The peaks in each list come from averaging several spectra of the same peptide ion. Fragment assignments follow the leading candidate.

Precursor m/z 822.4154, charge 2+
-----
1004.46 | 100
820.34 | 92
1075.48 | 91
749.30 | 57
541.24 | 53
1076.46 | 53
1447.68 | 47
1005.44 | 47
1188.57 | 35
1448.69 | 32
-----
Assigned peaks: y7 = 749.30, y8 = 820.34, y10 = 1004.46, y11 = 1075.48, y12 = 1188.57, y15 = 1447.68, a6 = 541.24, y10 isotope = 1005.44, y11 isotope = 1076.46, y15 isotope = 1448.69
ID: VPSGDLAALAAAESSER
Estimated confidence: good, 90%
Modified residues: none
Formula: C68H114N20O27
Intensity explained: 100%
Order taken from the database: V1-P2, S3-D5, A8-L9, A11-R17

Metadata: This one is from Zea mays. These are HCD spectra. MS2 resolution: low (0.5 m/z tolerance).